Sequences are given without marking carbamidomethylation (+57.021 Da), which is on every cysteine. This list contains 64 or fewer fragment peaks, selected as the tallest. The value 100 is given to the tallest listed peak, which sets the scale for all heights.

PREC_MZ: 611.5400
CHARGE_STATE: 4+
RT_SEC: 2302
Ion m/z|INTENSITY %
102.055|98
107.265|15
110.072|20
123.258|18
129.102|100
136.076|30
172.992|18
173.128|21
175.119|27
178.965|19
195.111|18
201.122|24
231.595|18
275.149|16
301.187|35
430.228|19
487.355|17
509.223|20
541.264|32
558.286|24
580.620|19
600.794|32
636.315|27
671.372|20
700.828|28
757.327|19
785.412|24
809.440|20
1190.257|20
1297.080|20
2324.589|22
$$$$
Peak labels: 301.187 y3; 430.228 y4; 558.286 y5; 671.372 y6; 785.412 y7; 600.794 b10++; 636.315 b11++; 700.828 b12++; 129.102 y1-H2O; 541.264 y5-NH3; 102.055 imm E
ID: NSKEERIDLDAEEENIQEGPK (probable, 90%)
Formula: C100H163N29O42
Monoisotopic mass: 2442.1510 Da
Explained intensity: 52%
Order not shown by the fragments: N1-D10, G19-K21

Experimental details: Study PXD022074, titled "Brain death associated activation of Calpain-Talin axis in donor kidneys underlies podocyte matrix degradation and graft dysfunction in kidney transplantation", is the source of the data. Taxonomy: Homo sapiens. The sample: run type: fraction series; material: kidney cortex biopsy, pooled; fraction: gel slice 11. Protein cleavage by trypsin. Run on Q Exactive HF.